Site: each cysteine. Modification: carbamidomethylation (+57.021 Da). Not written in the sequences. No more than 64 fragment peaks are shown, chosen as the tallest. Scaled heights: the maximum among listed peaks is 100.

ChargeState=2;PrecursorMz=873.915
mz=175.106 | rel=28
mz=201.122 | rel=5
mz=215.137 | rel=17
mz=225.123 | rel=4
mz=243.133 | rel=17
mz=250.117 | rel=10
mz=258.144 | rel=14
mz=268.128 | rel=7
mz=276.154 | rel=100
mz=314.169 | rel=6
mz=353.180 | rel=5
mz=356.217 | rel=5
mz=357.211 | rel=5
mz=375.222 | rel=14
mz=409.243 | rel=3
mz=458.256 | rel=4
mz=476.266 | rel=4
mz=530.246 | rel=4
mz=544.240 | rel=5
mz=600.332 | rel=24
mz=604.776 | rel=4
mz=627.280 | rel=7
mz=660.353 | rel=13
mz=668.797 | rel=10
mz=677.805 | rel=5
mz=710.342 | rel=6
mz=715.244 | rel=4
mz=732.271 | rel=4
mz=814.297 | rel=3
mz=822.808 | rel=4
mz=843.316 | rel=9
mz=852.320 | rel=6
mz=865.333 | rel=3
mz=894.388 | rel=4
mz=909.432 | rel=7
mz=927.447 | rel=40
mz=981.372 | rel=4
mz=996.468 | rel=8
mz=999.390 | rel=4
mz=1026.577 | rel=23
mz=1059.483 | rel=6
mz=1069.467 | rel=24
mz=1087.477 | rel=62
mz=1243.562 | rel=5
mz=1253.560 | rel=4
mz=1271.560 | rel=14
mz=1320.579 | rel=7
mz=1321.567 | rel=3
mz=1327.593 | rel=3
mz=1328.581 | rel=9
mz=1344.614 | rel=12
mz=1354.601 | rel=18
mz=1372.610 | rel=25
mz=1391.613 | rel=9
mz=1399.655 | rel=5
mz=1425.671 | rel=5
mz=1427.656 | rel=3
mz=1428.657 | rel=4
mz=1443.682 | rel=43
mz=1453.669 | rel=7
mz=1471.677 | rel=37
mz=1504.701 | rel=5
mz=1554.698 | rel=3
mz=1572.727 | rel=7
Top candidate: no reliable match
Precursor neutral mass: 1745.815 Da

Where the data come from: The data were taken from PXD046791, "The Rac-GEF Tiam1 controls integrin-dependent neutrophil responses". The sample material stems from Mus musculus. Sample details: material: neutrophils; treatment: fMLP; bait GST-Rac1-G15A; extract: GST-Rac1-G15A pull-down, high-pH reversed-phase fractions. For digestion, trypsin was used. Data were collected with HCD fragmentation on Orbitrap Fusion Lumos.